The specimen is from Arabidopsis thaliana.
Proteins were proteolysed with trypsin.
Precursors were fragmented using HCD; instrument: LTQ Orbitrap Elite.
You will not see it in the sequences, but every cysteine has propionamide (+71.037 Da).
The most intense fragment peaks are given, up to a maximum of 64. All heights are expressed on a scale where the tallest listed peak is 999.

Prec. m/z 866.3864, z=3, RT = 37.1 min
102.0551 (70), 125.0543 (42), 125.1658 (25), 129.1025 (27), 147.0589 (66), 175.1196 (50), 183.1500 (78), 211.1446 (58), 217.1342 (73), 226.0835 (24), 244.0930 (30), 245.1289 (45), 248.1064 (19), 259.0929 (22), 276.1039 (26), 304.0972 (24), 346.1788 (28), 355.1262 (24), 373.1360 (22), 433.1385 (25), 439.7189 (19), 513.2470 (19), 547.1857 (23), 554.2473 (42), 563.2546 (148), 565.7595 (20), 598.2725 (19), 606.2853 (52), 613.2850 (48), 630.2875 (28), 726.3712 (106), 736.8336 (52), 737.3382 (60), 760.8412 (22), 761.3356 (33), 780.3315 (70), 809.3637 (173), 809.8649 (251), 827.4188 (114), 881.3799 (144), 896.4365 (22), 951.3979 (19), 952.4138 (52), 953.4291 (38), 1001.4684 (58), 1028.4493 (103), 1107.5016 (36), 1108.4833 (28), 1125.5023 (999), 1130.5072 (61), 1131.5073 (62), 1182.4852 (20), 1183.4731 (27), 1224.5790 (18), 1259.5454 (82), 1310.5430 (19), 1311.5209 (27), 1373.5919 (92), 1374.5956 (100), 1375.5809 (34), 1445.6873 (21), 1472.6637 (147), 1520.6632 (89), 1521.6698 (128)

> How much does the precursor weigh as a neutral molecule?
2596.137 Da, where the mass equals 3 times (m/z − 1.00728).

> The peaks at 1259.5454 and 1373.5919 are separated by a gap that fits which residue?
The spacing comes out at 114.0465. That corresponds to asparagine (N), residue mass 114.0429.

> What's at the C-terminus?
R, arginine.

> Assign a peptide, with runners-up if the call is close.
1. KPEEEITCEENVPFTCSQTDR (99%)

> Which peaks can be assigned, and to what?
| m/z | ion |
|---|---|
| 1125.5023 | y9 |
| 563.2546 | y9^2 |
| 1472.6637 | b12 |
| 881.3799 | y7 |
| 827.4188 | b7 |
| 726.3712 | b6 |
| 1028.4493 | y8 |
| 1374.5956 | b11 13C |
| 1373.5919 | b11 |
| 1259.5454 | b10 |
| 217.1342 | internal-PF-CO |
| 102.0551 | imm E |
| 780.3315 | y6 |
| 1131.5073 | b9 13C |
| 1130.5072 | b9 |
| 737.3382 | b12^2 13C |
| 1001.4684 | b8 |
| 606.2853 | y5 |
| 736.8336 | b12^2 |
| 175.1196 | y1 |
| 613.2850 | b5 |
| 245.1289 | internal-PF |
| 554.2473 | y9-H2O^2 |
| 1107.5016 | y9-H2O |
| 244.0930 | internal-EN |
| 346.1788 | internal-PFT |
| 1108.4833 | y9-NH3 |
| 276.1039 | internal-TC |
| 433.1385 | internal-CEE |
| 226.0835 | internal-EN-H2O |
| 355.1262 | internal-EEN-H2O |
| 304.0972 | internal-CE |
| 547.1857 | internal-CEEN |
| 259.0929 | internal-EE |
| 373.1360 | internal-EEN |
| 565.7595 | b9^2 |
| 248.1064 | internal-TC-CO |
| 598.2725 | internal-PEEEI |
| 1224.5790 | y10 |